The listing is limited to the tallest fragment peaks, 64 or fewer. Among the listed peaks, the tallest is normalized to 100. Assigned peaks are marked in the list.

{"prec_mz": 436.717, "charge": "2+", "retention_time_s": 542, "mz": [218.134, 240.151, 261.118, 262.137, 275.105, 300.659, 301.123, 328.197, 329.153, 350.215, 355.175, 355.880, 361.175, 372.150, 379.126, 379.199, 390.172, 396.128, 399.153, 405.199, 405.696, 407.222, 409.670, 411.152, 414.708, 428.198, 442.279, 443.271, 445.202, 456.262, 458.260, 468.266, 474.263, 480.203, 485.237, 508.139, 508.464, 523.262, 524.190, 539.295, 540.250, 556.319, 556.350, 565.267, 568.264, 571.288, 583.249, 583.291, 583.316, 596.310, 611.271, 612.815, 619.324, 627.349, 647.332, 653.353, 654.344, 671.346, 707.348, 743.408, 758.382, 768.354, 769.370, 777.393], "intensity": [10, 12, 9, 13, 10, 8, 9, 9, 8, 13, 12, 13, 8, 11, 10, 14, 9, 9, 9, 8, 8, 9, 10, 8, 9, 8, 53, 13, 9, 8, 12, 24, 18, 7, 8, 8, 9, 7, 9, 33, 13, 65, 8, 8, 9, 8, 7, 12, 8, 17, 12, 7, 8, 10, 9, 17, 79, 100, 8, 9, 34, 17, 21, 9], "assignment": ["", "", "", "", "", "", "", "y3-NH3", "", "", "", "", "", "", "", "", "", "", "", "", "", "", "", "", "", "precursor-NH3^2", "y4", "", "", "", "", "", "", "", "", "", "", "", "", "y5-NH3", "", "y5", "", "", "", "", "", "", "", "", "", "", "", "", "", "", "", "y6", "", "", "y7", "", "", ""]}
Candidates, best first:
- NSDNPAVR: probable
Modified residues: none | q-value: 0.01 | Source protein: non-reducing end alpha-L-arabinofuranosidase (abfA, A0A0H3C6Q9) | Organism: Caulobacter vibrioides | Observed mass: 871.419 Da

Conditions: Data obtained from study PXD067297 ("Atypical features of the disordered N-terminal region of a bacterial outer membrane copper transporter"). The specimen is from Caulobacter vibrioides NA1000. The sample: strain: NA1000; medium: PYE. Digestion protease: trypsin. The mass spectrometer was timsTOF Pro.